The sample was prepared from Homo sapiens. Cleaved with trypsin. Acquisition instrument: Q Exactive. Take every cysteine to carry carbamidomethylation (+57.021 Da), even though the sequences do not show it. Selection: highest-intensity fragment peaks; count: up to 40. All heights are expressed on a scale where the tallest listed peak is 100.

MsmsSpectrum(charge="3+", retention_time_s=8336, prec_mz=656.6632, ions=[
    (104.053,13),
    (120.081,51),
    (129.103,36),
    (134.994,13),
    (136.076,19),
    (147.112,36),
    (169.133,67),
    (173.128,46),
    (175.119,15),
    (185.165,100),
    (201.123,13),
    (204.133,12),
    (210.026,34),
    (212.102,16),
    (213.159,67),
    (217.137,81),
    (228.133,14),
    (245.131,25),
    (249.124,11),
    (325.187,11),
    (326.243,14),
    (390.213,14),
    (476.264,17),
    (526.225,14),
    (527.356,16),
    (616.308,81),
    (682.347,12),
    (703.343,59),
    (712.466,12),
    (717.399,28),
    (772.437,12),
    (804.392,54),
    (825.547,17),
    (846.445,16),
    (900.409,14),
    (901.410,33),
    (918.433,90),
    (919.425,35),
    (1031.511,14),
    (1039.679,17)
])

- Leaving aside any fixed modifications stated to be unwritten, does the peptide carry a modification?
  No, there is none to report.

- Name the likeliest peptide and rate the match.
  * IMEFTTTLLNTSPEGWK 0.99

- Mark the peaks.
  104.053 is immonium M | 120.081 is immonium F | 129.103 is y1-H2O+ | 147.112 is y1+ | 217.137 is a2+ | 228.133 is int. LN | 245.131 is b2+ | 249.124 is int. FT | 390.213 is y3+ | 616.308 is y5+ | 703.343 is y6+ | 804.392 is y7+ | 900.409 is y8-H2O+ | 901.410 is y8-NH3+ | 918.433 is y8+ | 919.425 is y16-NH3++ | 1031.511 is y9+
Likely interfering peptide: VLLVGADNFTLLGKPLLGK, charge 3, m/z 656.73; its peaks: 204.133 is y2+ | 213.159 is b2+ | 326.243 is b3+ | 527.356 is y5+ | 712.466 is y7+ | 1039.679 is y10+